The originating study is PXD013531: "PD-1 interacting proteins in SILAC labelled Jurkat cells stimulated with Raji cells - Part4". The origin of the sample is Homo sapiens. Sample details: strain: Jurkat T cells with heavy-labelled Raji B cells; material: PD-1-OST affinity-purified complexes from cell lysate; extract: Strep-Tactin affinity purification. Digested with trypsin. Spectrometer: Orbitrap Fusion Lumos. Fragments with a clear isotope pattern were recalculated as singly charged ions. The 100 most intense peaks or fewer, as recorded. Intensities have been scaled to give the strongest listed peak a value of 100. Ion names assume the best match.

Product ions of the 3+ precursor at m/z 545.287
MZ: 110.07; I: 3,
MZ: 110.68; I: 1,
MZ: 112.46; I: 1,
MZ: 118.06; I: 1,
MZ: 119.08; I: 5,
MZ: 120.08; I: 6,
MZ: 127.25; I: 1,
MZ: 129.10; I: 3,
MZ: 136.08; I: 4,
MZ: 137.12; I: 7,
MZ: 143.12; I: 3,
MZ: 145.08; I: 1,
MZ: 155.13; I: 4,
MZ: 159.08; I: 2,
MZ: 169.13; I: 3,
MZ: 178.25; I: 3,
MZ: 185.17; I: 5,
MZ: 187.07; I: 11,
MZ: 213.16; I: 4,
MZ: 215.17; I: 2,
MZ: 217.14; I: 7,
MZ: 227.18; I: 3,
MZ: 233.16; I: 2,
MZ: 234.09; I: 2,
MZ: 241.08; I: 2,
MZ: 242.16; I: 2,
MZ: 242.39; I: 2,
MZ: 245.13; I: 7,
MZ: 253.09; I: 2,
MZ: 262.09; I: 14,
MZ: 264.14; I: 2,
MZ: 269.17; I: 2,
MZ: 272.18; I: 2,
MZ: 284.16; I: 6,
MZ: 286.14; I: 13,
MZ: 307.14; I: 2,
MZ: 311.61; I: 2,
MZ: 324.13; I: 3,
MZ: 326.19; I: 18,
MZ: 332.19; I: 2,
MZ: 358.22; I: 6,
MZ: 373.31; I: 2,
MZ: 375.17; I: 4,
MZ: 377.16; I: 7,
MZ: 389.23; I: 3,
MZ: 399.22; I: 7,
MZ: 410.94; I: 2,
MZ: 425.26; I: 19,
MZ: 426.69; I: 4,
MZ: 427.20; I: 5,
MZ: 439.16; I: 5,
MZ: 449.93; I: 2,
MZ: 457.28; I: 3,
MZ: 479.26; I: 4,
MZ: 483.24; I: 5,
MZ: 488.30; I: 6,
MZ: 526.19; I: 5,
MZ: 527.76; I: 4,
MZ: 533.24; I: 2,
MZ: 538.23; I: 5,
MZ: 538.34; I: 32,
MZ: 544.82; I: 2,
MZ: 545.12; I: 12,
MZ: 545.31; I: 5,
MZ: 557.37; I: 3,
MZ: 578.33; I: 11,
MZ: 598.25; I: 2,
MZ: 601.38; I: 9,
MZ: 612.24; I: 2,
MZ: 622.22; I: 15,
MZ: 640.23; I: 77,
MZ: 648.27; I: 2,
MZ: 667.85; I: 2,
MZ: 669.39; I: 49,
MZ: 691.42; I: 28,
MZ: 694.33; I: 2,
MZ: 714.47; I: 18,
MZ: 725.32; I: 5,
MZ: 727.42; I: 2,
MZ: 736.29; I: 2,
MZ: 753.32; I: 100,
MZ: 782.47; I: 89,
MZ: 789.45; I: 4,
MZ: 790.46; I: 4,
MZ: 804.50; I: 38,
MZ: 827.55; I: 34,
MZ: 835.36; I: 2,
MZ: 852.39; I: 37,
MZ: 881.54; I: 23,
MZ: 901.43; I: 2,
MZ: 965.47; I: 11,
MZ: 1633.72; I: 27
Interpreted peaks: 155.13: y1; 269.17: y2; 326.19: y3; 425.26: y4; 538.34: y5; 669.39: y6; 782.47: y7; 881.54: y8; 253.09: b2; 324.13: b3; 439.16: b4; 526.19: b5; 640.23: b6; 753.32: b7; 377.16: b7++; 852.39: b8; 426.69: b8++; 965.47: b9; 483.24: b9++; 137.12: y1-H2O; 622.22: b6-H2O; 311.61: b6-H2O++; 736.29: b7-NH3; 835.36: b8-NH3; 612.24: a6; 725.32: a7; 159.08: internal AD-CO; 185.17: internal IV-CO; 187.07: internal AD; 213.16: internal IV; 217.14: internal IM-CO; 245.13: internal IM; 358.22: internal IML; 457.28: internal IVIM; 110.07: immonium H
Hits: {"DHADSNIVIMLVGNK(+8)": 0.99}
Mods: a heavy SILAC label on K15
Formula: C63[13C]6H116N18[15N]2O23S
Theoretical neutral mass: 1632.8385 Da
Intensity explained: 63%
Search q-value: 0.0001
Measured neutral mass: 1632.839 Da